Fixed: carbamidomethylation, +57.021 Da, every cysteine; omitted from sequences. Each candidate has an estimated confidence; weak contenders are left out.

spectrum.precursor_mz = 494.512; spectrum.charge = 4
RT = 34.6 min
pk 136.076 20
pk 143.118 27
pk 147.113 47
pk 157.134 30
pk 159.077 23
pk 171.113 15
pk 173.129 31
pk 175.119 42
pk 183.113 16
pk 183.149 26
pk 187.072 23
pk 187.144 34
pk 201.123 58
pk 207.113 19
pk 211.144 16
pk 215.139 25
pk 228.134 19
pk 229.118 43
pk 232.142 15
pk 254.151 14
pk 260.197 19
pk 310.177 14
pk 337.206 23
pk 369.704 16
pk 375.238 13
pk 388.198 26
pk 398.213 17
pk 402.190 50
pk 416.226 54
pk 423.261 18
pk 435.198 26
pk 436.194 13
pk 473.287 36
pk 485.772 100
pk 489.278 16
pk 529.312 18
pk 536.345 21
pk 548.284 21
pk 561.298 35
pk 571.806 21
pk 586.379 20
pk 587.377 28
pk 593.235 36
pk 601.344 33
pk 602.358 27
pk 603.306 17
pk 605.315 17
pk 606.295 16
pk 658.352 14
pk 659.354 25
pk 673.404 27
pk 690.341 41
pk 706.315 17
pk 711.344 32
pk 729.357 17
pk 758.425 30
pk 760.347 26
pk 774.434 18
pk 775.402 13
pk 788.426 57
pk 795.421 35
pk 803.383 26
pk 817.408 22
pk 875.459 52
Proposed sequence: HPDKGAGAVSFIGHQANLR, 0.90
Modified residues: none
Chemical formula: C86H135N29O25
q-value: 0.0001
Source protein: 3-oxoacyl-(Acyl-carrier-protein) synthase (MXAN_0853, Q1DE09)
Protein positions: 246-264
Organism: Myxococcus xanthus
Precursor neutral mass: 1974.019 Da
Residues whose order the peaks leave open: H1-A6, G7-V9, S10-I12, A16-L18
Ion assignments: 175.119 -> y1 | 369.704 -> y6++ | 398.213 -> y7++ | 473.287 -> y4 | 571.806 -> y10++ | 601.344 -> y5 | 606.295 -> b6 | 795.421 -> y7

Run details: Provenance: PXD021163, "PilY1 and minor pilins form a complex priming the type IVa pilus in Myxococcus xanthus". The sample was obtained from Myxococcus xanthus DK 1622. Sample conditions: strain: DK1622 derivative. The protease used was trypsin. Instrument | Q Exactive.